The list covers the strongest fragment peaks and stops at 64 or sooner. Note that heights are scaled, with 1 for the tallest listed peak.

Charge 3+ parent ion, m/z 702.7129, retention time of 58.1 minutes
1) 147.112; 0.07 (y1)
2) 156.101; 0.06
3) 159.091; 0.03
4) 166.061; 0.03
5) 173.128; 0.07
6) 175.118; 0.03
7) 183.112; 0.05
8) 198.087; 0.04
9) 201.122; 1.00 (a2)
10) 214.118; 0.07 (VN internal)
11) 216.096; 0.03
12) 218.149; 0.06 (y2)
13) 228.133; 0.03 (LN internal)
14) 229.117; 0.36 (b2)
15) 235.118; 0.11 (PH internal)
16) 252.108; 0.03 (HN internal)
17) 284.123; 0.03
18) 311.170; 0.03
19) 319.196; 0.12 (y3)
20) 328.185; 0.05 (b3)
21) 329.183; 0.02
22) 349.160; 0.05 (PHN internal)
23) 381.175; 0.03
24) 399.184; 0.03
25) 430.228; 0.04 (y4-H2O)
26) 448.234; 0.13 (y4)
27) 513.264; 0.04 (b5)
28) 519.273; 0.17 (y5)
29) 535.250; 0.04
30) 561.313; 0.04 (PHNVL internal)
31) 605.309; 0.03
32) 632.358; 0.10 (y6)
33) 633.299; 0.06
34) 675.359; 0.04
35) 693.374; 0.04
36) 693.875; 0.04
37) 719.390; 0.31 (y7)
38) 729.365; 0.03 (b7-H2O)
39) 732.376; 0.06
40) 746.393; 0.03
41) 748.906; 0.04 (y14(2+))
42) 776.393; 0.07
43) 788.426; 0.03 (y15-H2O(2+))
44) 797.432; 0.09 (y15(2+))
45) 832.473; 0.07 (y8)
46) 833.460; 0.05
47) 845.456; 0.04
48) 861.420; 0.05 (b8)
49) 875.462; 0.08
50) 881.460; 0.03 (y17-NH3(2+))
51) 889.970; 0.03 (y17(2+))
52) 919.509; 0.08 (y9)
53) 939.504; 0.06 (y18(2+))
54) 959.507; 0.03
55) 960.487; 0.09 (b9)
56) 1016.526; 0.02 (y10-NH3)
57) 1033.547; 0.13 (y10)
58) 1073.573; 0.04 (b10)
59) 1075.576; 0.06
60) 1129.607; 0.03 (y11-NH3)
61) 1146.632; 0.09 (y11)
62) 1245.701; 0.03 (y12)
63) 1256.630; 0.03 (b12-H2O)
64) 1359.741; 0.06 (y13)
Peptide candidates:
- DIVNAPHNVLNSLSLAETAK, very high, 99%
Modified residues: none | Elemental formula: C91H152N26O31 | Calculated monoisotopic mass: 2105.1117 Da | Error: +2.5 ppm | Bonds covered: 17 of 19 | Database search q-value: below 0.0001

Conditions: The sample analysed here came from Phaeodactylum tricornutum. Sample conditions: material: cells. Peptides were produced with trypsin as the protease. Note that the instrument was Q Exactive Plus.